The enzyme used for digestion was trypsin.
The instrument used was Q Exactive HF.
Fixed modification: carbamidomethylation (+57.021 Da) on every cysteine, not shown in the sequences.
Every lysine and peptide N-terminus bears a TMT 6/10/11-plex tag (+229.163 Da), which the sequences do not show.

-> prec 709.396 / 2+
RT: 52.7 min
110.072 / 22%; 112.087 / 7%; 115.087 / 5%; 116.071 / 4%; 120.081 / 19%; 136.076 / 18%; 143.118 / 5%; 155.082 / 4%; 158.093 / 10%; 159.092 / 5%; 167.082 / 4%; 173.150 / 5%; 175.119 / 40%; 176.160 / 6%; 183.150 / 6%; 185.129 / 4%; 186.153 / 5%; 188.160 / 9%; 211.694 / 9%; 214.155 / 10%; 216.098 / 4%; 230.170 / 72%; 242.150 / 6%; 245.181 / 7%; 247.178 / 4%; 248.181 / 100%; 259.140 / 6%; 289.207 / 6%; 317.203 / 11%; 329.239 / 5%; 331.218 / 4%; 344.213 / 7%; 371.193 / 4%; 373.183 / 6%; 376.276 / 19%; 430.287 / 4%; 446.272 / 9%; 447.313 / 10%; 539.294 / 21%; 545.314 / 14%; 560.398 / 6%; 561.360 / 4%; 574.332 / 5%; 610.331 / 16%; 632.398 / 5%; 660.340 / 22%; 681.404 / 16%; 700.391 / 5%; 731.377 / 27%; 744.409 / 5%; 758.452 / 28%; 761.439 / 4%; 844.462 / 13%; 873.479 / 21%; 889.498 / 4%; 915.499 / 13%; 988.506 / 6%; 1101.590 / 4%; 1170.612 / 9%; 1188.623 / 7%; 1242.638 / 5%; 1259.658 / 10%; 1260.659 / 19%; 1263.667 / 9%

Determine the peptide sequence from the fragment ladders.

From precursor m/z 709.396 and charge 2+, the neutral mass comes to 1416.777 Da.

y series, C-terminal end first, starting from the mass of water plus a proton (19.018):
y1 175.119: +156.101 = R
y? 574.332: +399.213 = an open gap
y? 758.452: +184.120 = a gap that could be A + L/I
y? 873.479: +115.027 = D
y? 988.506: +115.027 = D
y? 1101.590: +113.084 = L/I
How far from the last y ion to MH+? 316.19 = S with the terminal +229.16

The b series goes from the N-terminus, and its starting value is a proton (1.007):
b1 317.203: +316.196 = S with the terminal +229.16
b2 430.287: +113.084 = L/I
b3 545.314: +115.027 = D
b4 660.340: +115.026 = D
b5 731.377: +71.037 = A
b6 844.462: +113.085 = L/I
b7 915.499: +71.037 = A

From b 915.499, y 175.119 and the neutral mass: 328.17 = an open gap

Together the steps give SLDDALA[328.17 Da]R, with each open stretch written as its mass. Read L as L or I.

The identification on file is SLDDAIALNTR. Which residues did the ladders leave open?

The gap of 328.17 is LNT, calculated 328.175.
Its calculated mass is 1416.778 Da, and the precursor gives 1416.777.

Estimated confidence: 99%
Peak assignments: 112.087 -> R-NH3 immonium | 158.093 -> y1-NH3 | 175.119 -> y1 | 230.170 -> tag ion | 259.140 -> y2-NH3 | 289.207 -> a1 | 317.203 -> b1 | 344.213 -> y6++ | 371.193 -> internal DAIA | 373.183 -> y3-NH3 | 430.287 -> b2 | 545.314 -> b3 | 574.332 -> y5 | 660.340 -> b4 | 700.391 -> precursor-H2O++ | 731.377 -> b5 | 758.452 -> y7 | 844.462 -> b6 | 873.479 -> y8 | 915.499 -> b7 | 988.506 -> y9 | 1101.590 -> y10